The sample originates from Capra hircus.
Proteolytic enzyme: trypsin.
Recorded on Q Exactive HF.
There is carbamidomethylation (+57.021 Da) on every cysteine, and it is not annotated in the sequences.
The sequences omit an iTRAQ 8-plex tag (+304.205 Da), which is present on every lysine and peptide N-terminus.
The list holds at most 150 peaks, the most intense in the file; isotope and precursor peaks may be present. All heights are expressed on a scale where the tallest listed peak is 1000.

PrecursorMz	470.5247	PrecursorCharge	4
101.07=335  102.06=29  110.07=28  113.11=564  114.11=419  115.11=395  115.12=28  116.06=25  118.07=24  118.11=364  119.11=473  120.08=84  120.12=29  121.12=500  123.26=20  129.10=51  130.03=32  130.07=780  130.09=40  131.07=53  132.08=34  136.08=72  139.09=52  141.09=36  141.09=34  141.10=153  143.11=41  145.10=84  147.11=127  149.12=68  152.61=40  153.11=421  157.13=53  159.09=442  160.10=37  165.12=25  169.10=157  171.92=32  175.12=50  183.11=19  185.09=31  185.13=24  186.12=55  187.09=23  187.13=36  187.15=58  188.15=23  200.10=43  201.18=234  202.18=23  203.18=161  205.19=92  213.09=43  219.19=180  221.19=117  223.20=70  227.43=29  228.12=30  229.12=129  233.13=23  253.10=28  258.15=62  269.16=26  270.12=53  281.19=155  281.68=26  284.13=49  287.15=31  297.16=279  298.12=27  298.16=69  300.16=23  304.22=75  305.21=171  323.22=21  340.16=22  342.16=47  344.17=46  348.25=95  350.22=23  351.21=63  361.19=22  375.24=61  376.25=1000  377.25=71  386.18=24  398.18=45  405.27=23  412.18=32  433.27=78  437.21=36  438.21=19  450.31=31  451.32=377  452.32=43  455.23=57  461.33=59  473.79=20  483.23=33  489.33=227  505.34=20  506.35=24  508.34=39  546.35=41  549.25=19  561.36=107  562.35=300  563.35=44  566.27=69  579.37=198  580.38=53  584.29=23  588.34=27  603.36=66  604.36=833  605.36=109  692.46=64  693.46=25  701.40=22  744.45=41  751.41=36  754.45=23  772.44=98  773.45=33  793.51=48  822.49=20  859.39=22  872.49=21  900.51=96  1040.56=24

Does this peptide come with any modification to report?
No, nothing to report.

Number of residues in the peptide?
Peptide length = 11 residues.

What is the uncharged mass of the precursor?
Applying (m/z − 1.00728) × 4 yields 1878.070 Da.

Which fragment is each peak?
b1 at 376.25 | b3 at 604.36 | reporter at 113.11 | reporter at 121.12 | reporter at 119.11 | immonium W at 159.09 | reporter at 114.11 | reporter at 115.11 | y1 at 451.32 | reporter at 118.11 | immonium Q at 101.07 | y2-NH3 at 562.35 | b2 at 489.33 | y2 at 579.37 | cleaved tag at 305.21 | b3 isotope at 605.36 | y2-H2O at 561.36 | b5 at 772.44 | b6 at 900.51 | a1 at 348.25 | b1 isotope at 377.25 | y3 at 692.46 | a2 at 461.33 | y2 isotope at 580.38 | y4 at 793.51 | y2-NH3 isotope at 563.35 | y1 isotope at 452.32 | a5 at 744.45 | immonium W isotope at 160.10 | b5 isotope at 773.45 | internal PAQW at 483.23 | internal DPAQ at 412.18 | reporter at 120.12 | reporter at 115.12 | y2-NH3++ at 281.68 | internal AQW at 386.18 | b5-H2O at 754.45 | b4 at 701.40

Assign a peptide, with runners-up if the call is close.
ALDPAQWTIQK
ID confidence: secure, 99%
Next best: n/a

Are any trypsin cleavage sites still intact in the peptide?
No missed cleavages.

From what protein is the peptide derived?
Amine oxidase (LOC102170459, A0A452G0A7), residues 252 to 262 (not unique: other genes encoding it, 2).

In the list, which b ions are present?
b1, b2, b3, b4, b5 and b6.